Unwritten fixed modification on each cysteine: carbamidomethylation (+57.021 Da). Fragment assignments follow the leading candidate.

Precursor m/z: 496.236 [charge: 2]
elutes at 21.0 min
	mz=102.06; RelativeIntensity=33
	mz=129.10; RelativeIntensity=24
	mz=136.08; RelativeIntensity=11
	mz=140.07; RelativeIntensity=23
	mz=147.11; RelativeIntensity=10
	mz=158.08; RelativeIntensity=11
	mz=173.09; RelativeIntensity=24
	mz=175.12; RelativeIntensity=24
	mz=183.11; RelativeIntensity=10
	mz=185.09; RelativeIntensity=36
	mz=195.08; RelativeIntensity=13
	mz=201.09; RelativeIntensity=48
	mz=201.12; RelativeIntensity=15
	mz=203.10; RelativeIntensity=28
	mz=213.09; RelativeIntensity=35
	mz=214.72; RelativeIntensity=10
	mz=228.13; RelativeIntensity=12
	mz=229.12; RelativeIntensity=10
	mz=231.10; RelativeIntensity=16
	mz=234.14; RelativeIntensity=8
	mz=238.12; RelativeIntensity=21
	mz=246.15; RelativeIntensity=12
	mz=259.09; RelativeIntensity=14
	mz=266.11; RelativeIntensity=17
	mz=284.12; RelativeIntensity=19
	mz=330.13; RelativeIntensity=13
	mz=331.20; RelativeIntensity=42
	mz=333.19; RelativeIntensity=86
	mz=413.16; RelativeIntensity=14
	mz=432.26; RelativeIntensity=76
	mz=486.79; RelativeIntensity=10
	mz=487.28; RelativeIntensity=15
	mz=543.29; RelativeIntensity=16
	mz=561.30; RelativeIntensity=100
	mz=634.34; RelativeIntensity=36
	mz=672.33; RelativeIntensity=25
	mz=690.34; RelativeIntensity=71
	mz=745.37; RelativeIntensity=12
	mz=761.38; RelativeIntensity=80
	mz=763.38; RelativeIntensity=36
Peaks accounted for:
175.12 → y1+ +R
246.15 → y2+ +A
333.19 → y3+ +S
432.26 → y4+ +V
561.30 → y5+ +E
690.34 → y6+ +E
761.38 → y7+ +A
231.10 → b2+ +ET
543.29 → y5-H2O+
672.33 → y6-H2O+
213.09 → b2-H2O+
284.12 → b3-H2O+
413.16 → b4-H2O+
102.06 → a1+
203.10 → a2+
173.09 → int TA
201.09 → int AE
201.12 → int EV-CO
229.12 → int EV
259.09 → int EE
330.13 → int AEE
Candidate: ETAEEVSAR (prob. 99%)
Modifications: none
Elemental formula: C39H66N12O18
Share of listed intensity explained: 68%
From protein: Microtubule-associated protein 2 (Map2, P20357)
Organism: Mus musculus
Observed mass: 990.457 Da
Residues whose order the peaks leave open: E1-T2

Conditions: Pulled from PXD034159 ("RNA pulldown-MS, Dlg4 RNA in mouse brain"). Derived from Mus musculus. Experimental condition: material: brain lysate; extract: RNA pulldown eluate (biotin elution). Enzymatic digestion was performed using trypsin. For these measurements the instrument was Q Exactive HF.